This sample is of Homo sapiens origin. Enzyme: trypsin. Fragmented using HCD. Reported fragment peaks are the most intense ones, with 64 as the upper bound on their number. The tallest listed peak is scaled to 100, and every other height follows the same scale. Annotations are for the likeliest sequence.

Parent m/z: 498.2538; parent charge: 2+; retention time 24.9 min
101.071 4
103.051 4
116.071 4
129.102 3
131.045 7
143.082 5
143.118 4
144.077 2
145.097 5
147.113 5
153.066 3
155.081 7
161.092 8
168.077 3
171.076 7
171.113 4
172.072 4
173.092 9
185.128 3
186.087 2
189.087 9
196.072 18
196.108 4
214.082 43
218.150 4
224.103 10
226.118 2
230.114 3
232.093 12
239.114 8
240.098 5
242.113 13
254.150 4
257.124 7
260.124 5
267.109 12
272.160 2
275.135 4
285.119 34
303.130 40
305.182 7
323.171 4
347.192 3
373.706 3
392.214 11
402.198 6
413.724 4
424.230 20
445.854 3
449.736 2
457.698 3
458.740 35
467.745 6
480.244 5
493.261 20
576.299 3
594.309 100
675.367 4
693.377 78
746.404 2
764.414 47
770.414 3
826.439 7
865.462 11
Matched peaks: 147.113 y1 +K | 218.150 y2 +A | 305.182 y3 +S | 392.214 y4 +S | 493.261 y5 +T | 594.309 y6 +T | 693.377 y7 +V | 347.192 y7 2+ | 764.414 y8 +A | 865.462 y9 +T | 131.045 b1 +(+43.01)-S | 232.093 b2 +T | 303.130 b3 +A | 402.198 b4 +V | 129.102 y1-H2O | 576.299 y6-H2O | 675.367 y7-H2O | 746.404 y8-H2O | 373.706 y8-H2O 2+ | 424.230 y9-H2O 2+ | 214.082 b2-H2O | 285.119 b3-H2O | 103.051 a1 | 275.135 a3 | 143.118 int AV-CO | 145.097 int TA-CO | 155.081 int TA-H2O | 161.092 int TS-CO | 171.076 int TS-H2O | 171.113 int AV | 173.092 int TA | 189.087 int TS | 254.150 int TAV-H2O | 272.160 int TAV
Match: (+43.01)-STAVTTSSAK [0.99]
Modified residues: carbamylation on the N-terminus
Calculated mass: 994.4931 Da
Mass error: -0.1 ppm
Explained intensity: 74%
Protein's organism: Homo sapiens
Observed mass: 994.493 Da
Order not shown by the fragments: none